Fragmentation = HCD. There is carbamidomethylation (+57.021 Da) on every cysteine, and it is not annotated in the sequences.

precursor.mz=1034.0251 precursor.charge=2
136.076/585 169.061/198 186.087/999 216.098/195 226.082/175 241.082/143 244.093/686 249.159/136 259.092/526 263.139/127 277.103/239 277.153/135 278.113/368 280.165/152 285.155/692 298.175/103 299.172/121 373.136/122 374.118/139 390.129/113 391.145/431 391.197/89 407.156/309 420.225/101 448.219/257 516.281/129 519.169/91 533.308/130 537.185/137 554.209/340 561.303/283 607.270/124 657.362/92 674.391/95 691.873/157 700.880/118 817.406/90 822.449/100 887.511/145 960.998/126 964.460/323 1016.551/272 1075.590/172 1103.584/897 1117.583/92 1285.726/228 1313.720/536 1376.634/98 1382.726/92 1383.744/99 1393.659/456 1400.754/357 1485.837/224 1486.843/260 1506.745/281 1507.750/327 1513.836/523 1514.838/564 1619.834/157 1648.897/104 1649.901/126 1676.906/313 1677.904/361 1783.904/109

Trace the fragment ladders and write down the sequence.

Precursor: m/z 1034.0251; charge: 2+; neutral mass: 2066.036 Da.

With water plus a proton (19.018) as the starting point, the y ladder from the C-terminus reads:
y2 277.103: +258.085 = a mass that would fit E + E
y3 391.145: +114.042 = N
y4 554.209: +163.064 = Y
y(n) 964.460: +410.251 = a stretch of undetermined residues
y(n) 1393.659: +429.199 = a stretch of undetermined residues
y(n) 1506.745: +113.086 = L/I
y(n) 1619.834: +113.089 = L/I
The whole peptide (MH+) lies 447.21 above the last y ion, matching a stretch of undetermined residues

Here is the b series, read from the N-terminus and starting from a proton (1.007):
b2 186.087: +185.080 = a gap (could be A + N, or G + Q, in either order)
b3 285.155: +99.068 = V
b4 448.219: +163.064 = Y
b5 561.303: +113.084 = L/I
b6 674.391: +113.088 = L/I
b8 887.511: +213.120 = a gap (could be G + R, or N + V, in either order)
b9 1016.551: +129.040 = E
b10 1103.584: +87.033 = S
b12 1313.720: +210.136 = a gap (could be L/I + P, in either order)
b13 1400.754: +87.034 = S
b14 1513.836: +113.082 = L/I
b15 1676.906: +163.070 = Y
From the end of the b ladder to the whole peptide (MH+, less water): 372.13 = a stretch of undetermined residues

Combined: <185.080>VYLL<213.120>ES<210.136>SLYN<258.085>. These steps give only the mass of each gap. Read L as L or I.

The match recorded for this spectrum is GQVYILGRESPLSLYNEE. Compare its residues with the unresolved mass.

- GQ: calculated 185.080, observed 185.080
- GR: calculated 213.123, observed 213.120
- PL: calculated 210.137, observed 210.136
- EE: calculated 258.085, observed 258.085
Total: 2066.032 Da calculated, 2066.036 Da from the precursor.

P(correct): 99%
Peak identities: imm(Y) at 136.076; b2-NH3 at 169.061; b2 at 186.087; int(NE-CO) at 216.098; int(NE-H2O) at 226.082; int(NE) at 244.093; int(YI-CO) at 249.159; y2-H2O at 259.092; int(VY) at 263.139; y2 at 277.103; int(YI) at 277.153; int(YN) at 278.113; int(SPL-H2O) at 280.165; b3 at 285.155; int(SPL) at 298.175; y3-H2O at 373.136; y3-NH3 at 374.118; y3 at 391.145; int(QVY) at 391.197; int(YNE) at 407.156; a4 at 420.225; b4 at 448.219; a5 at 533.308; y4-NH3 at 537.185; y4 at 554.209; b5 at 561.303; b12^2 at 657.362; b6 at 674.391; b13-H2O^2 at 691.873; b13^2 at 700.880; b8 at 887.511; y8 at 964.460; b9 at 1016.551; a10 at 1075.590; b10 at 1103.584; a12 at 1285.726; b12 at 1313.720; y12-NH3 at 1376.634; y12 at 1393.659; b13 at 1400.754; a14 at 1485.837; a14 13C at 1486.843; y13 at 1506.745; y13 13C at 1507.750; b14 at 1513.836; b14 13C at 1514.838; y14 at 1619.834; a15 at 1648.897; a15 13C at 1649.901; b15 at 1676.906; b15 13C at 1677.904